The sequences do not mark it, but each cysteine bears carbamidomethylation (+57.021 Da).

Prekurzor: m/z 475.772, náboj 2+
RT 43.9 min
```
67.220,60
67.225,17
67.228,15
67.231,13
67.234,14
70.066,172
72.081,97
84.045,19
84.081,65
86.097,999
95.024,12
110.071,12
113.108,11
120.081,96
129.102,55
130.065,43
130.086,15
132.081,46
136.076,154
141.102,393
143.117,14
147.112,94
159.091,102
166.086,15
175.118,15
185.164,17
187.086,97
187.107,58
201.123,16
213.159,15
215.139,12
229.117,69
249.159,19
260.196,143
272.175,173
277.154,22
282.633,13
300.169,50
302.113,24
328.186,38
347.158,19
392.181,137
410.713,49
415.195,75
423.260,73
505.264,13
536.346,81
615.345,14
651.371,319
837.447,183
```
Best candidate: LWDLLYK
P(correct): 45%
Alternative assignments: IWDIIYK - 45%
I/L variants: identical fragment masses.
Fragment annotation under the best match: imm. L/I at 86.097; y5 at 651.371; y6 at 837.447; a2 at 272.175; imm. Y at 136.076; imm. W at 159.091; y1 at 147.112; y4 at 536.346; b3 at 415.195; y3 at 423.260; internal-DL at 229.117; imm. K-17 at 84.081; y1-18 at 129.102; b2 at 300.169; y6-17^2+ at 410.713; internal-WD at 302.113; internal-LY at 277.154; internal-LY-28 at 249.159; internal-DL-28 at 201.123; y1-17 at 130.086; internal-DLLY at 505.264

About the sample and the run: The sample: material: salivary glands (mature females); extract: soluble protein, trypsin digest. Digestion: trypsin. The instrument used was Q Exactive Plus.